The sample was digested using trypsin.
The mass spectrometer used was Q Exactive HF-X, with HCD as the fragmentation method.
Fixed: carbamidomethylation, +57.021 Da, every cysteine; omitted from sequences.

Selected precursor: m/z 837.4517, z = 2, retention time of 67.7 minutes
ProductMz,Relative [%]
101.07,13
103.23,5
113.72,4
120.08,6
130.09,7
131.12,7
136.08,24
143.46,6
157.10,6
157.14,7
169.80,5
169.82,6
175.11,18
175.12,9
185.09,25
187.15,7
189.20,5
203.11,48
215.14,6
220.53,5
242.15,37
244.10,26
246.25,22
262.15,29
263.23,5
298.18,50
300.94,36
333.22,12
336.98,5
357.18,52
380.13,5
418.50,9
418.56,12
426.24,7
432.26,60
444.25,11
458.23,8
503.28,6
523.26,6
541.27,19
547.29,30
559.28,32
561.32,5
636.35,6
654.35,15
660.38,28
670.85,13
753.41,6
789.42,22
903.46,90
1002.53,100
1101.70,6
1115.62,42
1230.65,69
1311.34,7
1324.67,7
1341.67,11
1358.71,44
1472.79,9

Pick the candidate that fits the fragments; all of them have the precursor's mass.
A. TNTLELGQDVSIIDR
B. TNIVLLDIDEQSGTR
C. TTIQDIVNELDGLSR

Answer: C
b and y ions with a match: 3 for A, 1 for B and 13 for C.

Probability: 99%
Ion assignments: 101.07 -> immonium Q, 175.11 -> a2, 175.12 -> y1, 185.09 -> b2-18, 187.15 -> int(TI-28), 203.11 -> b2, 215.14 -> int(TI), 242.15 -> int(IQ), 244.10 -> int(QD), 262.15 -> y2, 298.18 -> b3-18, 357.18 -> int(IQD), 426.24 -> b4-18, 432.26 -> y4, 444.25 -> b4, 458.23 -> int(TIQD), 541.27 -> b5-18, 547.29 -> y5, 559.28 -> b5, 654.35 -> b6-18, 660.38 -> y6, 670.85 -> y12-18^2+, 789.42 -> y7, 903.46 -> y8, 1002.53 -> y9, 1115.62 -> y10, 1230.65 -> y11, 1341.67 -> y12-17, 1358.71 -> y12